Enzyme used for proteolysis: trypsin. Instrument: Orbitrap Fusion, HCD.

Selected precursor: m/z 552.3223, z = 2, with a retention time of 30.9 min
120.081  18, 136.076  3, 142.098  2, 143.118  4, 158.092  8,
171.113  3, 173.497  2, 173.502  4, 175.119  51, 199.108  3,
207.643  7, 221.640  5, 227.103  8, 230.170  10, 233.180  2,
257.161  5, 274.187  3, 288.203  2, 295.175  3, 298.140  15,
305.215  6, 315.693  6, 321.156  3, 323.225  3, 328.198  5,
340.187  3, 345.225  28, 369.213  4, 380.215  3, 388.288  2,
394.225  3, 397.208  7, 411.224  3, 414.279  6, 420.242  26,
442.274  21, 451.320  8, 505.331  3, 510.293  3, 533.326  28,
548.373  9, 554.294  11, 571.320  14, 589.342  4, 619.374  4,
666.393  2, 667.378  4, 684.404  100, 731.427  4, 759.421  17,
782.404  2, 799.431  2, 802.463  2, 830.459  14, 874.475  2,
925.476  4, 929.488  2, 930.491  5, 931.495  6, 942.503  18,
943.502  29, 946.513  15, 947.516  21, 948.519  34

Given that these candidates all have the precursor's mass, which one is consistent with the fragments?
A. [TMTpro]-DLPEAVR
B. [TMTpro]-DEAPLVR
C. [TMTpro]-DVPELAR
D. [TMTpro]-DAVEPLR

Best fit: A

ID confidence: 0.98
Identified fragments: int. AV-CO at 143.118 | y1-NH3 at 158.092 | int. AV at 171.113 | y1 at 175.119 | int. PE-CO at 199.108 | int. PE at 227.103 | y2-NH3 at 257.161 | y2 at 274.187 | int. PEA at 298.140 | whole tag at 305.215 | y3-NH3 at 328.198 | int. LPE at 340.187 | y3 at 345.225 | int. PEAV at 397.208 | int. LPEA at 411.224 | b1 at 420.242 | a2 at 505.331 | b2 at 533.326 | y5-NH3 at 554.294 | y5 at 571.320 | y6-H2O at 666.393 | y6-NH3 at 667.378 | y6 at 684.404 | a4 at 731.427 | b4 at 759.421 | a5 at 802.463 | b5 at 830.459